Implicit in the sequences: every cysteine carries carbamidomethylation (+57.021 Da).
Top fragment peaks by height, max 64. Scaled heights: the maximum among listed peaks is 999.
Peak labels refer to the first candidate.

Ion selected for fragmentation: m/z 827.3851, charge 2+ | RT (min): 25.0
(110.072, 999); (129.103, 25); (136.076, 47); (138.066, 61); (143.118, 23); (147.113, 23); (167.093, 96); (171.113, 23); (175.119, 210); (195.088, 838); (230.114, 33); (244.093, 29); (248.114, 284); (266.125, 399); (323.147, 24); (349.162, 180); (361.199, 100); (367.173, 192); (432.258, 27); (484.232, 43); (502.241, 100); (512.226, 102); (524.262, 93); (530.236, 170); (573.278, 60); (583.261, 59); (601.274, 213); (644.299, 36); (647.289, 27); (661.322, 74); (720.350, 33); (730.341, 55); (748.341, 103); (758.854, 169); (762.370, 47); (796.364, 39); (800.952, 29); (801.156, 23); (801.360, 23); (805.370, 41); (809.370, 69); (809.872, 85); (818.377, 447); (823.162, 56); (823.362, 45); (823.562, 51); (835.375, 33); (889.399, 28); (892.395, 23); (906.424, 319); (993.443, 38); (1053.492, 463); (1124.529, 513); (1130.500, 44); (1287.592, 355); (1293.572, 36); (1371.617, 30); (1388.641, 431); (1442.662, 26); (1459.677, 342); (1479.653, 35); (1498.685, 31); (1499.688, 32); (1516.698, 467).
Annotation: y1 +R 175.12; y2 +W 361.20; y3 +Y 524.26; y4 +H 661.32; y5 +T 762.37; y7 +SG 906.42; y8 +F 1053.49; y9 +A 1124.53; y10 +Y 1287.59; y10^2 644.30; y11 +T 1388.64; y12 +A 1459.68; y12^2 730.34; y13 +G 1516.70; y13^2 758.85; b2 +HG 195.09; b3 +A 266.13; b4 +T 367.17; b5 +Y 530.24; b6 +A 601.27; b7 +F 748.34; b8 +S 835.38; b9 +G 892.40; b10 +T 993.44; b11 +H 1130.50; b12 +Y 1293.57; b12^2 647.29; b13 +W 1479.65; y7-NH3 889.40; y11-NH3 1371.62; y12-NH3 1442.66; y13-H2O 1498.69; b3-H2O 248.11; b4-H2O 349.16; b5-H2O 512.23; b6-H2O 583.26; a2 167.09; a5 502.24; a6 573.28; a7 720.35; prec-H2O^2 818.38; int. GAT 230.11; H immonium 110.07; Y immonium 136.08; y13-H2O isotope 1499.69
Top hit: HGATYAFSGTHYWR
Reliability: 99%
Other possibilities: n/a
Molecular formula: C77H100N22O20 | Matched intensity: 92% | Backbone bonds with an ion: 13 of 13 | Organism: Homo sapiens

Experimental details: The sample comes from Homo sapiens. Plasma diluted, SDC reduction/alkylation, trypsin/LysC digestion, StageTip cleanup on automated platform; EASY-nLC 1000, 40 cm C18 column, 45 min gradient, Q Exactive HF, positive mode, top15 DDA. The sample: material: blood plasma. MS/MS fragmentation: HCD.